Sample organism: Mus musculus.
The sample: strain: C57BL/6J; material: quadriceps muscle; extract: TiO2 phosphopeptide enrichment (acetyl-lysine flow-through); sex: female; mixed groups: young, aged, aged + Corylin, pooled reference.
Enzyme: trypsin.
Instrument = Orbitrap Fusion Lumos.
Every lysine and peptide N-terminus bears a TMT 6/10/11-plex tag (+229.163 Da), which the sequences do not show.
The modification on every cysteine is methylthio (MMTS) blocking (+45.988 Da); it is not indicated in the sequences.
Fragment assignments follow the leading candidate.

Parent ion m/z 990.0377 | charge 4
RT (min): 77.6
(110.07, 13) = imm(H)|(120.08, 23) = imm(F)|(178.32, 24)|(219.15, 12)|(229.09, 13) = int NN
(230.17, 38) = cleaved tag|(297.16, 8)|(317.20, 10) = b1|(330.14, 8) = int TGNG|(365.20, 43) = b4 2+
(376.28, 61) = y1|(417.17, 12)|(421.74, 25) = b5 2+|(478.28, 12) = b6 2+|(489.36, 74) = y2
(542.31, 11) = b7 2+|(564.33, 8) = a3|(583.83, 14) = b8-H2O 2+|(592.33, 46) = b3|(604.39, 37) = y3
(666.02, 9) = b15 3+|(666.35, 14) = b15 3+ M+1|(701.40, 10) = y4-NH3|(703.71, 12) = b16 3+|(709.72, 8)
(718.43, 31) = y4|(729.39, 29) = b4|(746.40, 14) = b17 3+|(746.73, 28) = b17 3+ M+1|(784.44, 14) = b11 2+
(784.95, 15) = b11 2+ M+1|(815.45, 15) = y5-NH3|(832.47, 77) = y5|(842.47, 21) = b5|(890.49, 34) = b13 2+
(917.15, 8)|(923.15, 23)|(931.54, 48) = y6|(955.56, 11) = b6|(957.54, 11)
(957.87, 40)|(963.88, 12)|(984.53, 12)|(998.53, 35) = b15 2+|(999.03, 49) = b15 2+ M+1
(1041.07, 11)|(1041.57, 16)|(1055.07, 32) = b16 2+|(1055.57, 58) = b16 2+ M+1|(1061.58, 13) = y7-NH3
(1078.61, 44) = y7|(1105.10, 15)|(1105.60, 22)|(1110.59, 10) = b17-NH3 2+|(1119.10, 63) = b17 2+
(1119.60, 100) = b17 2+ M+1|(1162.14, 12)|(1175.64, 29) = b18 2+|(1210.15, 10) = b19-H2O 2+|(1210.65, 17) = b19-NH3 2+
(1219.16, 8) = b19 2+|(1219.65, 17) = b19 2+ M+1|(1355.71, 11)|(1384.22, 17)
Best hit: SFQHLLQTLNRPDSELQLSTGNGLFVNNDLK
Probability: 99%
Mods: only the fixed ones
Mass error: +1.4 ppm
Cleavages seen: 20 of 30
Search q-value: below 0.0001
Residues the ladder does not order: F2-Q3, T8-R11, P12-D13, S14-E15, T20-L24